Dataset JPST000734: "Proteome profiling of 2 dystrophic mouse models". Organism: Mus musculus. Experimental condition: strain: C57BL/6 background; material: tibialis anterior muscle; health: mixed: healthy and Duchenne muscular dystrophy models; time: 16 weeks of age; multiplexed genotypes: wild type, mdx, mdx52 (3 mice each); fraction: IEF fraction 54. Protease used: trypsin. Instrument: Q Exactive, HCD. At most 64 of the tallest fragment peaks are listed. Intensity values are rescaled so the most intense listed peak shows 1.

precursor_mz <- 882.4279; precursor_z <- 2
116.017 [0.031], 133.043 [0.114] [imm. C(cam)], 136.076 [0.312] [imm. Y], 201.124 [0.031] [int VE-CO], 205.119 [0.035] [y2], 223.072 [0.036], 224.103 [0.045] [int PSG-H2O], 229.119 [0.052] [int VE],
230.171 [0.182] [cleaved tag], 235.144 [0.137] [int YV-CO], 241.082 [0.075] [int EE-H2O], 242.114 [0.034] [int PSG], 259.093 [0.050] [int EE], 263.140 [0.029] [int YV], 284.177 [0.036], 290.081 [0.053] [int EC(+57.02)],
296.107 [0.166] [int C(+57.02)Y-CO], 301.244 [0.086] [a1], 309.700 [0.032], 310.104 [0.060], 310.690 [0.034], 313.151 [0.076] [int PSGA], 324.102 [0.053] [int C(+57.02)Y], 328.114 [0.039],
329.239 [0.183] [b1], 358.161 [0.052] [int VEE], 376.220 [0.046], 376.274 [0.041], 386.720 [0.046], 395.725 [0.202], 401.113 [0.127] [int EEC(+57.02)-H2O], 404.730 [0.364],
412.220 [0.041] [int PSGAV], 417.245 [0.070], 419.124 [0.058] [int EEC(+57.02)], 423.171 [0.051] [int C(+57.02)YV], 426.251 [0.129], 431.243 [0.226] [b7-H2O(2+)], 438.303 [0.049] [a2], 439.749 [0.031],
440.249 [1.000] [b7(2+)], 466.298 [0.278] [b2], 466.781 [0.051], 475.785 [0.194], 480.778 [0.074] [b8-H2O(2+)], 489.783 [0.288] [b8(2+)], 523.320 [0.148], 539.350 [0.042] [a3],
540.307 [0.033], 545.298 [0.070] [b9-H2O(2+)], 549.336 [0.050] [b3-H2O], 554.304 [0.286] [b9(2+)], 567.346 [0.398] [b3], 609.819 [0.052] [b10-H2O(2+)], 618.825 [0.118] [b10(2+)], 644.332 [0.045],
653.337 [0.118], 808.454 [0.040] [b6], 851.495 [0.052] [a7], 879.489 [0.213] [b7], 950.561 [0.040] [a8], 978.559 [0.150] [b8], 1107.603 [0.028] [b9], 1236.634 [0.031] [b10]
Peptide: (+229.16)-VHTPSGAVEEC(+57.02)YVS
P(correct): 0.99
Mods: a TMT 6/10/11-plex tag on the N-terminus and carbamidomethylation on C11
Elemental formula: C73[13C]4H119N18[15N]O26S
Calculated monoisotopic mass: 1762.8399 Da
Error: +0.8 ppm
Bond coverage: 9 of 13
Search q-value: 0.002
Protein: Filamin-C (Flnc, Q8VHX6)
Neutral mass: 1762.841 Da
Peptide ends: one end was not made by the enzyme